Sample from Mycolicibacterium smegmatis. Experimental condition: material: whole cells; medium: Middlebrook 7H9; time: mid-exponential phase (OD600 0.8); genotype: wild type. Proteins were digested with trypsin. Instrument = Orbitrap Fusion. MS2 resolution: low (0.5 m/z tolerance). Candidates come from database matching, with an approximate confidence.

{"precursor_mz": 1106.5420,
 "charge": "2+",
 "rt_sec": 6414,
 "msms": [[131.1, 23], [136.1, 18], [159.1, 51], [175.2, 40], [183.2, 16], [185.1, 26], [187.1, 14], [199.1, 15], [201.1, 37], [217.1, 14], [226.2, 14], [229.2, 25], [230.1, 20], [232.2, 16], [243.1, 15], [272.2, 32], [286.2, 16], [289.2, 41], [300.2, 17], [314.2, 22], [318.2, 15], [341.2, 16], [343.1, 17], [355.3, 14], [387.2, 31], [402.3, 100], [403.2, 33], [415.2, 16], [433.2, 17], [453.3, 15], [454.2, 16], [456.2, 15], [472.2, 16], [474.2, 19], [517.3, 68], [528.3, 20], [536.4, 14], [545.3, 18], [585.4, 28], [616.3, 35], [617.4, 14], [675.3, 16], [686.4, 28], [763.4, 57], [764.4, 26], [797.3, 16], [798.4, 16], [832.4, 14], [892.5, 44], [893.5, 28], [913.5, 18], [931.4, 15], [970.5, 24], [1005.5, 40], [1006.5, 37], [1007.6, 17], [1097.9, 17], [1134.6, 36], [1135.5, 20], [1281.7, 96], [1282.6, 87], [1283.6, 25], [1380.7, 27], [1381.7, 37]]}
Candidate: SALDSETQVFELEFVDLGGR (confidence 99%)
Modified residues: none; Formula: C97H150N24O35; Error: -0.0 ppm; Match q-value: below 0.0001; Source protein: Polyketide synthase (pks, Q3L885); Location: 2712-2731; Organism: Mycolicibacterium smegmatis; Neutral mass: 2211.069 Da; Order taken from the database: S1-A2, E6-Q8
Ions assigned: 131.1 a2; 159.1 b2; 175.2 y1; 232.2 y2; 272.2 b3; 289.2 y3; 387.2 b4; 402.3 y4; 403.2 y4 M+1; 456.2 b5-H2O; 474.2 b5; 517.3 y5; 585.4 b6-H2O; 616.3 y6; 617.4 y6 M+1; 686.4 b7-H2O; 763.4 y7; 764.4 y7 M+1; 832.4 b8; 892.5 y8; 893.5 y8 M+1; 913.5 y16 2+ or b9-H2O; 931.4 b9; 1005.5 y9; 1134.6 y10; 1135.5 y10 M+1; 1281.7 y11; 1282.6 y11 M+1; 1380.7 y12